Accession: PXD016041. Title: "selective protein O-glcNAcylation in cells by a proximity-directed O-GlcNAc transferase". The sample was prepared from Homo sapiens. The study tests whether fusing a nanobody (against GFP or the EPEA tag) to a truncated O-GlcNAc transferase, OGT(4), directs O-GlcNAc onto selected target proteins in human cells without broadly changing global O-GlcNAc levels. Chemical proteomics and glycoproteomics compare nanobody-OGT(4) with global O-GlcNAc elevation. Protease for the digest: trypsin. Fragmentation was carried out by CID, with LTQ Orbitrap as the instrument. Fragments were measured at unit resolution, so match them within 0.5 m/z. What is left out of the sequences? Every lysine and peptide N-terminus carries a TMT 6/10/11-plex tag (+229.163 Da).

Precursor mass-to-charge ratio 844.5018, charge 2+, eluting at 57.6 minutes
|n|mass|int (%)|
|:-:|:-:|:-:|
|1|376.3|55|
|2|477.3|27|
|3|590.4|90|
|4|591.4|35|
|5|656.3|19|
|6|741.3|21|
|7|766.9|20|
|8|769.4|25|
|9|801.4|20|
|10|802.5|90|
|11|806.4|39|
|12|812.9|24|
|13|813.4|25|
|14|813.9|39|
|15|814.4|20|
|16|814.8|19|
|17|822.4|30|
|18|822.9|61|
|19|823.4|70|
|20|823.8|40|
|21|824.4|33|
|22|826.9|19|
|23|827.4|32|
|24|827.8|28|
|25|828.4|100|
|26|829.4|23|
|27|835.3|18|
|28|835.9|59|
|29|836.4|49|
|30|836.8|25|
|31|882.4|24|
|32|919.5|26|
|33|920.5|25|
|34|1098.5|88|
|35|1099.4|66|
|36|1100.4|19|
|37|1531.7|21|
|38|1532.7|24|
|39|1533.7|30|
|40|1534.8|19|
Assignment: GTGPNILTDITK
Reliability: secure
Close rivals: none found
Modified residues: only the fixed ones; Calculated monoisotopic mass: 1686.9922 Da; Precursor error: -1.9 ppm; Intensity explained: 37%; From protein: Elongation factor 2 (EEF2, P13639); Neutral mass: 1686.989 Da; Order not fixed by the main ion series: G1-N5, T8-D9
Ion assignments: y1 at 376.3 | y2 at 477.3 | y3 at 590.4 | y5 at 806.4 | y6 at 919.5 | b5 at 656.3 | b6 at 769.4 | b7 at 882.4 | b9 at 1098.5 | prec-H2O++ at 835.9 | y3 M+1 at 591.4 | b9 M+1 at 1099.4